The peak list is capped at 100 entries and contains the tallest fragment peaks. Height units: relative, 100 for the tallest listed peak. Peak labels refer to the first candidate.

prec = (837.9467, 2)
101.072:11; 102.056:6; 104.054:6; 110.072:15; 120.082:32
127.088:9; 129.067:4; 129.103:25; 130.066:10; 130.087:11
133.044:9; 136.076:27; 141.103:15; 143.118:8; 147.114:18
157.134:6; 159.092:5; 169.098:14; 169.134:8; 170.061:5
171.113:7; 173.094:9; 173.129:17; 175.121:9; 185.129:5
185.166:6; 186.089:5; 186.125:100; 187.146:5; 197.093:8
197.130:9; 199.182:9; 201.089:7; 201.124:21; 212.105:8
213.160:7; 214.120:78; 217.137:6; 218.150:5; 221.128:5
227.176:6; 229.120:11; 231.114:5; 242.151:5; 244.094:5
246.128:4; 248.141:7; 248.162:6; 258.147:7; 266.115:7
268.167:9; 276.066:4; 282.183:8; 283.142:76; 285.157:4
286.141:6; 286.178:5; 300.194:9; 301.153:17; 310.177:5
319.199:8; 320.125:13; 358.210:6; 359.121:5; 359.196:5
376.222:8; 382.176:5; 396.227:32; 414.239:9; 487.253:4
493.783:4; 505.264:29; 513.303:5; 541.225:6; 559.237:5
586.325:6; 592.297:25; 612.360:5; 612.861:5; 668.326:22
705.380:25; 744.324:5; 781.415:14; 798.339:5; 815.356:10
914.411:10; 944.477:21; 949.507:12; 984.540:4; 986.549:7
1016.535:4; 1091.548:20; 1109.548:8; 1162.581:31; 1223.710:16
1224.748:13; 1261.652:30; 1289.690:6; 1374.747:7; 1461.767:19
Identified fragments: 147.114: y(1) | 248.162: y(2) | 376.222: y(3) | 505.264: y(4) | 668.326: y(5) | 781.415: y(6) | 944.477: y(7) | 1091.548: y(8) | 1162.581: y(9) | 1261.652: y(10) | 1374.747: y(11) | 1461.767: y(12) | 214.120: b(2) | 301.153: b(3) | 414.239: b(4) | 513.303: b(5) | 129.103: y(1)-H2O | 130.087: y(1)-NH3 | 358.210: y(3)-H2O | 359.196: y(3)-NH3 | 487.253: y(4)-H2O | 197.093: b(2)-NH3 | 283.142: b(3)-H2O | 396.227: b(4)-H2O | 186.125: a(2) | 143.118: int VA-CO | 171.113: int VA | 173.129: int SI-CO | 185.166: int IV-CO | 201.124: int SI | 213.160: int IV | 282.183: int VSI-H2O | 300.194: int VSI | 382.176: int AFY | 101.072: immonium Q | 102.056: immonium E | 120.082: immonium F | 136.076: immonium Y
Best candidate: NVSIVAFYIYEQTK, probability 99%
Chemical formula: C79H119N17O23
From protein: Structural maintenance of chromosomes protein 4 (SMC4, Q9NTJ3)
Residues: 1229-1242
Organism: Homo sapiens
Observed mass: 1673.879 Da
Order not shown by the fragments: N1-V2

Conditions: The sample was taken from Homo sapiens. Experimental condition: material: cell line; clinical group: cervical cancer; strain: ME180. The protease used was trypsin. Fragment ions were generated by HCD.